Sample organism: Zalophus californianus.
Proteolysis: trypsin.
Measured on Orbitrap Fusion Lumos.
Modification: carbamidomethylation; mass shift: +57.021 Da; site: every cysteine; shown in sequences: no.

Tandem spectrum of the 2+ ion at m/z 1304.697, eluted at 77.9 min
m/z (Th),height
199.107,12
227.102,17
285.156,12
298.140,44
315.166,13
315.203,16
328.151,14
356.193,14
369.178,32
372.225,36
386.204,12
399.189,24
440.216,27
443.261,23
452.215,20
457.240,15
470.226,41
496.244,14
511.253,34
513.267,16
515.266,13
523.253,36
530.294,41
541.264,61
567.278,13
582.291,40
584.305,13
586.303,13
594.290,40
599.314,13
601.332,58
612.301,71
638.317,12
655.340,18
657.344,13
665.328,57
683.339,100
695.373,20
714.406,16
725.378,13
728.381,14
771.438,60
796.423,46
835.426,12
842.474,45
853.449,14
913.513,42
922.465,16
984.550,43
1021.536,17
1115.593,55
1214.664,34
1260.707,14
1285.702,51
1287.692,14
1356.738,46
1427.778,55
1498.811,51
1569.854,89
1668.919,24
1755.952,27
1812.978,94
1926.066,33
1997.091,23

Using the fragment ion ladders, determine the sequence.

The precursor at m/z 1304.697 with charge 2+ has a neutral mass of 2607.379 Da.

y ions read from the C-terminal end; the starting point is water plus a proton (19.018):
y? 315.203: +296.185 = unidentified residues
y? 372.225: +57.022 = G
y? 443.261: +71.036 = A
y? 530.294: +87.033 = S
y? 601.332: +71.038 = A
y? 771.438: +170.106 = a gap that fits A + V, or G + L/I (order open)
y? 842.474: +71.036 = A
y? 913.513: +71.039 = A
y? 984.550: +71.037 = A
y? 1115.593: +131.043 = M
y? 1214.664: +99.071 = V
y? 1285.702: +71.038 = A
y? 1356.738: +71.036 = A
y? 1427.778: +71.040 = A
y? 1498.811: +71.033 = A
y? 1569.854: +71.043 = A
y? 1668.919: +99.065 = V
y? 1755.952: +87.033 = S
y? 1812.978: +57.026 = G
y? 1926.066: +113.088 = L/I
y? 1997.091: +71.025 = A
Beyond the last y ion, up to the whole peptide (MH+): 611.30 = unidentified residues

b series, read from the N-terminus, starting from a proton (1.007):
b2 199.107: +198.100 = a gap that fits P + T (order open)
b3 328.151: +129.044 = E
b4 399.189: +71.038 = A
b5 470.226: +71.037 = A
b6 541.264: +71.038 = A
b7 612.301: +71.037 = A
b8 683.339: +71.038 = A
b9 796.423: +113.084 = L/I
b10 853.449: +57.026 = G

These singly charged ions give only part of the sequence: {198.100}EAAAAALGSVAAAAAVMAAA{170.106}ASAG{296.185}. Read L as L or I.

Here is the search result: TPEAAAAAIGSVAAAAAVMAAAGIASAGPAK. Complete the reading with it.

- TP: calculated 198.100, observed 198.100
- GI: calculated 170.106, observed 170.106
- PAK: calculated 296.185, observed 296.185
Whole peptide: calculated 2607.369 Da, measured 2607.379.

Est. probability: 99%
Fragment ions: 683.339 b8; 1812.978 y22; 1569.854 y19; 612.301 b7; 541.264 b6; 771.438 y9; 601.332 y7; 665.328 b8-H2O; 1115.593 y13; 1427.778 y17; 1285.702 y15; 1498.811 y18; 796.423 b9; 1356.738 y16; 842.474 y10; 298.140 internal PEA; 984.550 y12; 913.513 y11; 470.226 b5; 530.294 y6; 594.290 b7-H2O; 372.225 y4; 523.253 b6-H2O; 511.253 internal PEAAAA; 1214.664 y14; 1926.066 y23; 369.178 internal PEAA; 440.216 internal PEAAA; 1755.952 y21; 399.189 b4; 1668.919 y20; 443.261 y5; 1997.091 y24; 452.215 b5-H2O; 655.340 a8; 227.102 internal PE; 1021.536 b12-H2O; 513.267 y6-NH3; 315.203 y3; 922.465 b11-H2O; 853.449 b10; 328.151 b3; 315.166 internal GSVA; 584.305 y7-NH3; 285.156 internal AAAA; 835.426 b10-H2O; 199.107 b2